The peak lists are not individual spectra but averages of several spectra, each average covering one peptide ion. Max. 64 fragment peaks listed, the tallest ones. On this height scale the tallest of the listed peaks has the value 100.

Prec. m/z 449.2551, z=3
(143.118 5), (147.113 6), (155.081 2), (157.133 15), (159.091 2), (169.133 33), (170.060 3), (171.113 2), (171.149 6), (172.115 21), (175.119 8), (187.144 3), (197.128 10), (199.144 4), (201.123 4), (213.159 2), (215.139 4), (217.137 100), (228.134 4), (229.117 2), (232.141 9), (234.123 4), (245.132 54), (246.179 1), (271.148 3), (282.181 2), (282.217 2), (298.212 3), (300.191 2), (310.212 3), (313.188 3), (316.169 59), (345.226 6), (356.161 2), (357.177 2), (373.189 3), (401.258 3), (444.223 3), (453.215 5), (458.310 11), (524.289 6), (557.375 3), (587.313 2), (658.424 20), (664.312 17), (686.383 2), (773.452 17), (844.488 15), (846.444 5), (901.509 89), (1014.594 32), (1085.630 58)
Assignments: [(175.12, "y1 +R"), (232.14, "y2 +G"), (345.23, "y3 +L"), (458.31, "y4 +L"), (557.38, "y5 +V"), (658.42, "y6 +T"), (773.45, "y7 +D"), (844.49, "y8 +A"), (901.51, "y9 +G"), (1014.59, "y10 +L"), (1085.63, "y11 +A"), (197.13, "b2-CH4SO"), (298.21, "internal IAL"), (313.19, "internal ALGA"), (357.18, "internal LGAD")]
Match: M(ox)IALGADTVLLGR
Posterior probability: 0.99
Runners-up: none
Monoisotopic mass: 1344.7435 Da; Matched intensity: 42%; Species: Escherichia coli; Residues the ladder does not order: M1-I2

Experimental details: Species of origin: Escherichia coli. Fragment ions were generated by HCD.